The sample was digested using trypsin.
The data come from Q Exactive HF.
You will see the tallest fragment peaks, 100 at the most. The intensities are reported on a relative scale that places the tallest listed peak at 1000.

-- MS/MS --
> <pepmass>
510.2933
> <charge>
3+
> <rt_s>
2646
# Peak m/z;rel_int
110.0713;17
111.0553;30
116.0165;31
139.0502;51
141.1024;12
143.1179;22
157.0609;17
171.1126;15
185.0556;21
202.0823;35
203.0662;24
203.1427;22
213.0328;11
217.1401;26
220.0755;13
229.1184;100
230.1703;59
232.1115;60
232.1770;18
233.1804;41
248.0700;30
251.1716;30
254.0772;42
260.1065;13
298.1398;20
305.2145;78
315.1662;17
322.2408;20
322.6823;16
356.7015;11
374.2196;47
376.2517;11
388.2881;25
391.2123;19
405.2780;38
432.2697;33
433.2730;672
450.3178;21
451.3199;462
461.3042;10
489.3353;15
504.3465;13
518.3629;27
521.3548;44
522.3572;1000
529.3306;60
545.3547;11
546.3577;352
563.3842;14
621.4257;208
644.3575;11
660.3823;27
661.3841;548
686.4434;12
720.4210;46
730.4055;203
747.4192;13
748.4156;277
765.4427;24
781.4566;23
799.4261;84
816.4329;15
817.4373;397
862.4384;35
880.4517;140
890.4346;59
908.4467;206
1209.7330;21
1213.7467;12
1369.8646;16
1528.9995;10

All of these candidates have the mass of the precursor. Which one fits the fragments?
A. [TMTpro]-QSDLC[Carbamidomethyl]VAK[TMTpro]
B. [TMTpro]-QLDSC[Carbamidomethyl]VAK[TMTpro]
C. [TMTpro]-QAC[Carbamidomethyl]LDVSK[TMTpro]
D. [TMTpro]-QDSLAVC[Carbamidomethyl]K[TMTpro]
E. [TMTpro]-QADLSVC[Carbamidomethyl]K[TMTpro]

Answer: B, [TMTpro]-QLDSC[Carbamidomethyl]VAK[TMTpro]. Matched b and y ion counts: 7 for A, 9 for B, 2 for C, 4 for D and 2 for E.

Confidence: almost certain, 99%
Peak annotations: y2 at 522.3572; b1 at 433.2730; b3 at 661.3841; y1 at 451.3199; b2 at 546.3577; b4 at 748.4156; y3 at 621.4257; b5 at 908.4467; b4-H2O at 730.4055; a5 at 880.4517; int(LD) at 229.1184; cleaved tag at 305.2145; b2-NH3 at 529.3306; int(C[Carbamidomethyl]V-CO) at 232.1115; b5-H2O at 890.4346; a4 at 720.4210; a1 at 405.2780; int(SC[Carbamidomethyl]) at 248.0700; a2 at 518.3629; int(DS) at 203.0662; y4 at 781.4566; int(VA-CO) at 143.1179; int(DS-H2O) at 185.0556; int(VA) at 171.1126; y2-H2O at 504.3465; int(C[Carbamidomethyl]V) at 260.1065; int(SC[Carbamidomethyl]-CO) at 220.0755; b3-NH3 at 644.3575